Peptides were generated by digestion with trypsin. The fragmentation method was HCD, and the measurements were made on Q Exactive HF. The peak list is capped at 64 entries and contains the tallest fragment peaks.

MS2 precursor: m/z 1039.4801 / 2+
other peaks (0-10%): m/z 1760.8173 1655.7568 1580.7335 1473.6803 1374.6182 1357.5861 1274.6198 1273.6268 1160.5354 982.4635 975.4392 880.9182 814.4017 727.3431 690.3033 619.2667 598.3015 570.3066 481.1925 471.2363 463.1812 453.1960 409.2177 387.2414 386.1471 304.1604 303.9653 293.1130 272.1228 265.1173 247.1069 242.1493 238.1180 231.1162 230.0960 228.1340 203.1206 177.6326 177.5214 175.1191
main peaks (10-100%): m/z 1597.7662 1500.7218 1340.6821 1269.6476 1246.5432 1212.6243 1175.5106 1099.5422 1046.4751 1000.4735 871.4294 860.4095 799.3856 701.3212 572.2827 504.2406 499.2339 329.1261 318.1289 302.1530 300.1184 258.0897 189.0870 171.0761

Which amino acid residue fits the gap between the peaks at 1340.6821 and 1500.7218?
Subtraction gives 160.0397, which matches the residue mass of cysteine (C) with carbamidomethylation (160.0306).

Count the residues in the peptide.
Peptide length = 18 residues.

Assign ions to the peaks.
y1 +R 175.1191; y3 +SF 409.2177; y4 +Y 572.2827; y5 +E 701.3212; y6 +L 814.4017; y7 +G 871.4294; y8 +E 1000.4735; y9 +V 1099.5422; y10 +L 1212.6243; y11 +G 1269.6476; y12 +A 1340.6821; y13 +C[Carbamidomethyl] 1500.7218; y14 +P 1597.7662; y14++ 799.3856; y15 +Y 1760.8173; y15++ 880.9182; b2 +ST 189.0870; b3 +E 318.1289; b4 +Y 481.1925; y8-H2O 982.4635; y10-NH3++ 598.3015; y14-NH3 1580.7335; b2-H2O 171.0761; b3-H2O 300.1184; b4-H2O 463.1812; b12-H2O 1246.5432; a4 453.1960; int PC[Carbamidomethyl]-CO 230.0960; int AGL 242.1493; int PC[Carbamidomethyl] 258.0897; int EY-CO 265.1173; int EY 293.1130; int PC[Carbamidomethyl]A 329.1261; int PC[Carbamidomethyl]AG 386.1471; int PC[Carbamidomethyl]AGL 499.2339

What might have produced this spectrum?
STEYPC[Carbamidomethyl]AGLVEGLEYSFR
P(correct): 0.99
Probable co-eluting peptide: MVALMQEKNDLQLQVQAEADGLADAEER/3 at m/z 1039.17, with b2 231.1162; b3 302.1530; y2 304.1604; y4 504.2406; y5 619.2667; y6 690.3033; y8 860.4095; y9 975.4392; y10 1046.4751; b10 1160.5354; y11 1175.5106; b11 1273.6268; y13 1374.6182; y14 1473.6803